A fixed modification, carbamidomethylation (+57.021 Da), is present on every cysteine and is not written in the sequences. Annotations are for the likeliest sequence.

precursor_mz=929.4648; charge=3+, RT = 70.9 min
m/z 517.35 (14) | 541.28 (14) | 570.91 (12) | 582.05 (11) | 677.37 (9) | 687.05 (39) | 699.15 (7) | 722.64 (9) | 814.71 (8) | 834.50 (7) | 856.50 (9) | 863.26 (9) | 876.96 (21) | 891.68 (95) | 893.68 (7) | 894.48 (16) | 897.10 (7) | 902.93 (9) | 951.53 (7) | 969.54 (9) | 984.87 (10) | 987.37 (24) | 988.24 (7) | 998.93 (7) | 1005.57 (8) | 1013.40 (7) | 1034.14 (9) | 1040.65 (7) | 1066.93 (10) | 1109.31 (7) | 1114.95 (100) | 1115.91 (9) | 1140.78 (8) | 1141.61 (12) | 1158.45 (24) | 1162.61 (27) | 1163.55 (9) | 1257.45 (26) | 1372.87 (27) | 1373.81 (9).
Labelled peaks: y4 (517.35) | y5 (677.37) | y10 (1162.61) | y10^2 (582.05) | y12 (1372.87) | y12^2 (687.05) | y13^2 (722.64) | y16^2 (891.68) | y18^2 (984.87) | y20^2 (1114.95) | y21^2 (1158.45) | y23^2 (1257.45) | b10 (1005.57) | b20^2 (998.93) | b6-18 (541.28) | y10+i (1163.55) | y12+i (1373.81)
Best candidate: (+27.99)-GSTPTSPYSVPQIAPLPSSTLCPICK
Posterior probability: 25%
Alternatives: another sequence or form [75%]
Neutral mass: 2785.373 Da

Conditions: The study's record names Mus musculus and Rattus norvegicus. Recorded for this sample: material: brain membrane fraction; treatment: affinity purification with anti-RTN4R; method: Orbitrap Elite, CID top10. For digestion, trypsin was used. Fragment m/z values are accurate only to about 0.5.